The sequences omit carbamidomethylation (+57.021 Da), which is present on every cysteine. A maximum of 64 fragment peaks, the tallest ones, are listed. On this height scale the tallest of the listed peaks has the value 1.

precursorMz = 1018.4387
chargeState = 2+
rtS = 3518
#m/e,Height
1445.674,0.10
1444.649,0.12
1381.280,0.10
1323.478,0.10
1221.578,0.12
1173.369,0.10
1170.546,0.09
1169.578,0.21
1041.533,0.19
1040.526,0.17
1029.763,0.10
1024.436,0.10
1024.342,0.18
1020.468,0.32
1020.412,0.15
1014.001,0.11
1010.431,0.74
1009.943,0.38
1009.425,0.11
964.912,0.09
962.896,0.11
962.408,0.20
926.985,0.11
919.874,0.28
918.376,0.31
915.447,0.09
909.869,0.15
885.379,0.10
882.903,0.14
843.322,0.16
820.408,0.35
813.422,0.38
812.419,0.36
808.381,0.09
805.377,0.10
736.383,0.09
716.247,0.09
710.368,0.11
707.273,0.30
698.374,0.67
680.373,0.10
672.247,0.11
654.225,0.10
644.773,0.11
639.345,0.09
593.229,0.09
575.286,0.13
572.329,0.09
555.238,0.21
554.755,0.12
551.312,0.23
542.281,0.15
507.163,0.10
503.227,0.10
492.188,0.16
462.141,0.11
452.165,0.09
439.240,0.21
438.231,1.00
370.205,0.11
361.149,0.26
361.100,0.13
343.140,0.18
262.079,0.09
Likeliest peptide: LSCMTNCEDINFLGFSK (confidence 0.99)
Modifications: only the fixed ones; Formula: C86H134N22O29S3; Explained intensity: 39%; Measured neutral mass: 2034.863 Da
Explained peaks:
343.140  b3-H2O
361.149  b3
438.231  y4
492.188  b4
507.163  int. CMTN
551.312  y5
593.229  b5
680.373  y6-H2O
698.374  y6
707.273  b6
812.419  y7
909.869  y15-NH3++
918.376  y15++
1009.425  prec-H2O++
1040.526  y9
1041.533  y9 M+1
1169.578  y10

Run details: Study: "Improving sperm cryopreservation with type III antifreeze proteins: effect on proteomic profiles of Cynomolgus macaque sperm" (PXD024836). Sample details: organism: Macaca fascicularis; material: sperm. Proteins were cut into peptides with trypsin. Acquisition was done on timsTOF Pro.